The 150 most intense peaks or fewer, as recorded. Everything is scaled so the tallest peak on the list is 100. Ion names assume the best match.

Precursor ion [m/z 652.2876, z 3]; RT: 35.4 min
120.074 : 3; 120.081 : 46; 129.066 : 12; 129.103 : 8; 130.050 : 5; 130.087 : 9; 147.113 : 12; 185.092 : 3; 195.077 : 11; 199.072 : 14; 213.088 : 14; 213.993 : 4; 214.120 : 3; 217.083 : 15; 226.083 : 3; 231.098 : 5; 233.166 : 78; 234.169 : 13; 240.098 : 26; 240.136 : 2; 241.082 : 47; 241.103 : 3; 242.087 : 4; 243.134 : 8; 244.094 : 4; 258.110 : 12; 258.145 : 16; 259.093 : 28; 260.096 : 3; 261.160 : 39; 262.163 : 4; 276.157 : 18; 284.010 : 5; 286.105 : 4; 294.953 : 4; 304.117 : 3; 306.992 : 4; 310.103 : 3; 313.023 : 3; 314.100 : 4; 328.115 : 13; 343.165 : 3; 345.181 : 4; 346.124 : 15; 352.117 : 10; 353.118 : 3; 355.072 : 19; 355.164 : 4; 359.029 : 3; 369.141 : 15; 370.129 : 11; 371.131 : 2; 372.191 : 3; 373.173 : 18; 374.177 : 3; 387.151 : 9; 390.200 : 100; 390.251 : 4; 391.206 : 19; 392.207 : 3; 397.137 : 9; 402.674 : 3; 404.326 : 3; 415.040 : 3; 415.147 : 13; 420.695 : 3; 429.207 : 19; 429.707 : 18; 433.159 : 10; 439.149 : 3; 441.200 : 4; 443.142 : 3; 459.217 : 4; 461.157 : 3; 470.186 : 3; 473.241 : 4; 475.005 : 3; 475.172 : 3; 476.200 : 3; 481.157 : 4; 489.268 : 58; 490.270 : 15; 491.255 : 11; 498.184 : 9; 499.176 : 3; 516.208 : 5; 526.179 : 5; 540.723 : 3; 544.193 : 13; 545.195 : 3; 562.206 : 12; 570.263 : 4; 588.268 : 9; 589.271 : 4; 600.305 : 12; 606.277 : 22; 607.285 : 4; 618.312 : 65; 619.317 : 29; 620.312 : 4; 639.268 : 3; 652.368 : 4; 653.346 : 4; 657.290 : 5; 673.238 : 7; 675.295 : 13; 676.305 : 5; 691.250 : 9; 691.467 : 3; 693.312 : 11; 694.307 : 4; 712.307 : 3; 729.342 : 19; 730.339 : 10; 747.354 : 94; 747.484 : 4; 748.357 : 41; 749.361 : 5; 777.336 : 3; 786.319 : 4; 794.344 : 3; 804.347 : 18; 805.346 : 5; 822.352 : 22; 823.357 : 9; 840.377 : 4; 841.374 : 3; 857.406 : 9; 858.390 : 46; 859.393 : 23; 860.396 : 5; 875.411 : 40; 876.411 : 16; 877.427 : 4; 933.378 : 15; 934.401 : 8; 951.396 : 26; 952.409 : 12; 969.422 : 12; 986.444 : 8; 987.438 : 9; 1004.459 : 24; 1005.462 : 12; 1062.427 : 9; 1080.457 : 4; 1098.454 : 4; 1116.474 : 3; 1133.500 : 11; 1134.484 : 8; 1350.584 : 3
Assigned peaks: 147.113 -> y1, 276.157 -> y2, 489.268 -> y4, 618.312 -> y5, 747.354 -> y6, 875.411 -> y7, 1004.459 -> y8, 1133.500 -> y9, 675.295 -> y11^2+, 261.160 -> b2, 390.200 -> b3, 491.255 -> b4, 606.277 -> b5, 693.312 -> b6, 822.352 -> b7, 951.396 -> b8, 129.103 -> y1-18, 130.087 -> y1-17, 258.145 -> y2-18, 373.173 -> y3-17, 600.305 -> y5-18, 729.342 -> y6-18, 857.406 -> y7-18, 858.390 -> y7-17, 429.207 -> y7-18^2+, 986.444 -> y8-18, 987.438 -> y8-17, 1116.474 -> y9-17, 372.191 -> b3-18, 473.241 -> b4-18, 588.268 -> b5-18, 804.347 -> b7-18, 933.378 -> b8-18, 1062.427 -> b9-18, 233.166 -> a2, 199.072 -> internal-TD-18, 213.088 -> internal-ET-18, 214.120 -> internal-VN, 217.083 -> internal-TD, 226.083 -> internal-NE-18, 231.098 -> internal-ET, 240.098 -> internal-EQ-18, 241.082 -> internal-EE-18, 243.134 -> internal-LE, 244.094 -> internal-NE, 258.110 -> internal-EQ, 259.093 -> internal-EE, 286.105 -> internal-TDS-18, 304.117 -> internal-TDS, 328.115 -> internal-ETD-18, 343.165 -> internal-EVN, 346.124 -> internal-ETD, 369.141 -> internal-EEQ-18, 387.151 -> internal-EEQ, 433.159 -> internal-ETDS, 461.157 -> internal-DSEE, 475.172 -> internal-SEEE, 120.081 -> immonium F, 234.169 -> a2 isotope, 241.103 -> internal-EQ-18 isotope, 242.087 -> internal-EE-18 isotope, 260.096 -> internal-EE isotope, 262.163 -> b2 isotope, 374.177 -> y3-17 isotope, 391.206 -> b3 isotope, 392.207 -> b3 2nd isotope, 429.707 -> y7-18^2+ isotope, 490.270 -> y4 isotope, 589.271 -> b5-18 isotope, 607.285 -> b5 isotope, 619.317 -> y5 isotope, 730.339 -> y6-18 isotope, 748.357 -> y6 isotope, 749.361 -> y6 2nd isotope, 805.346 -> b7-18 isotope, 823.357 -> b7 isotope, 859.393 -> y7-17 isotope, 860.396 -> y7-17 2nd isotope, 876.411 -> y7 isotope, 1005.462 -> y8 isotope
Proposed peptide: FLETDSEEEQEEVNEK
Certainty: 99%
Not ruled out: -
Mods: none
Formula: C81H123N19O37
Mass error: +4.2 ppm
Protein match: Nucleolar protein 8 (NOL8, Q76FK4)
Order taken from the database: F1-L2, V13-N14

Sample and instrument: The sample derives from Homo sapiens. Peptides were produced with trypsin as the protease. Dissociation method: HCD.